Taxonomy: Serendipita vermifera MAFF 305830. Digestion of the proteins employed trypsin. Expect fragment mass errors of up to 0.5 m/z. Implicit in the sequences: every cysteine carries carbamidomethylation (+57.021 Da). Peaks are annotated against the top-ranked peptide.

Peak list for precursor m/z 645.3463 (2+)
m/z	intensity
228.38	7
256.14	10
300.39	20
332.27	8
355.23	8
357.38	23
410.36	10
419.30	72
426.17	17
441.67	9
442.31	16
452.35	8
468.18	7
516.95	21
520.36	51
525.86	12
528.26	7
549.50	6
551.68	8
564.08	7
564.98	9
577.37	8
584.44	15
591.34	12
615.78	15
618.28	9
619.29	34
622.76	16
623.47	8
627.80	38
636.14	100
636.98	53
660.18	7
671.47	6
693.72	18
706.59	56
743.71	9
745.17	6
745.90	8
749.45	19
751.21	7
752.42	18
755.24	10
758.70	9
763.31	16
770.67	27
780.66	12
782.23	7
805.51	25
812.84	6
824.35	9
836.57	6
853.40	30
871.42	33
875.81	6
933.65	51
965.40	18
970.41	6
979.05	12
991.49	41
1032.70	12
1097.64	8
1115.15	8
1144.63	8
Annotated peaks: 419.30 is y3 +PFR | 520.36 is y4 +T | 591.34 is y5 +A | 706.59 is y6 +D | 805.51 is y7 +V | 933.65 is y8 +Q | 1032.70 is y9 +V | 516.95 is y9^2+ | 357.38 is b4 | 584.44 is b6 +QV | 770.67 is b8 +DA | 871.42 is b9 +T | 468.18 is b5-17 | 752.42 is b8-18 | 1097.64 is b11-18 | 671.47 is a7 | 636.14 is p-18^2+
Rank 1: SAVVQVDATPFR (prob. 99%)
Mods: none
Chemical formula: C57H92N16O18
Calculated mass: 1288.6776 Da
Backbone bonds with an ion: 7 of 11
Protein: 40S ribosomal protein S8 (M408DRAFT_333202, A0A0C3ARH6)
Measured neutral mass: 1288.678 Da